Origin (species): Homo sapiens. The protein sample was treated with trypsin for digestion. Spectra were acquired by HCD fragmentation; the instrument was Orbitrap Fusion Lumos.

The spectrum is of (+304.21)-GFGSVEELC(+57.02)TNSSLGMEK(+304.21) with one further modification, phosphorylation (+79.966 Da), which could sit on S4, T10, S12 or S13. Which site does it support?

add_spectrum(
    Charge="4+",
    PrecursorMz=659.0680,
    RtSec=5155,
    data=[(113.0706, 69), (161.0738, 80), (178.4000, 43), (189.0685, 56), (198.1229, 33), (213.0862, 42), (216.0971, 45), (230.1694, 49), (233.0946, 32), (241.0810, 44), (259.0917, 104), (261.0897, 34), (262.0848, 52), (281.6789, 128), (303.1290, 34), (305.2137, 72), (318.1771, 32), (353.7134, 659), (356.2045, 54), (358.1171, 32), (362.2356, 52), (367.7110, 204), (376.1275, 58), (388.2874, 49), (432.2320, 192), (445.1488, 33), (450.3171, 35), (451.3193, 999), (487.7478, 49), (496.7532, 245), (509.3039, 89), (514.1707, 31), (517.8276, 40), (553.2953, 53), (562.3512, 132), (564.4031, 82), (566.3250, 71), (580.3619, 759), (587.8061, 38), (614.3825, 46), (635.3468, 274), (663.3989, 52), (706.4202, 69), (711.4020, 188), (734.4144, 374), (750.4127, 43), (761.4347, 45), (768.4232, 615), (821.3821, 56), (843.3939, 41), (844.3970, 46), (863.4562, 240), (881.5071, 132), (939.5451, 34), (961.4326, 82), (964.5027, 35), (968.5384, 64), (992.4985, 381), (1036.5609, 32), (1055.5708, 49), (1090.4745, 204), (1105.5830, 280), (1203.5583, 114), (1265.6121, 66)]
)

Modification site S4, peptide (+304.21)-GFGS(+79.97)VEELC(+57.02)TNSSLGMEK(+304.21). The ion evidence from b6 at 961.4326, b7 at 1090.4745 and b8 at 1203.5583 matches a modified S4 and not a modification on T10. Judged by b6 at 961.4326, b7 at 1090.4745 and b8 at 1203.5583, the fit is to S4 and not to S12. ion(s): b6 at 961.4326, b7 at 1090.4745 and b8 at 1203.5583 | fits: S4 | does not fit: S13.

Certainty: 0.99
Annotation:
mz,ion
451.32,y1
580.36,y2
768.42,y4
992.50,b7-H3PO4
734.41,b5-H3PO4
1105.58,b8-H3PO4
635.35,b4-H3PO4
863.46,b6-H3PO4
1090.47,b7
711.40,y3
881.51,y5
562.35,y2-H2O
281.68,y2-H2O 2+
1203.56,b8
259.09,internal EE
509.30,b2
961.43,b6
161.07,internal GM-CO
305.21,intact tag
566.33,b3
1265.61,b9-H3PO4
968.54,y6
376.13,internal C(+57.02)TN
189.07,internal GM
356.20,y3 2+
262.08,internal C(+57.02)T
362.24,b1
1055.57,y7
216.10,internal TN
241.08,internal EE-H2O
750.41,y4-H2O
261.09,internal ME
303.13,internal TNS
233.09,internal ME-CO
358.12,internal C(+57.02)TN-H2O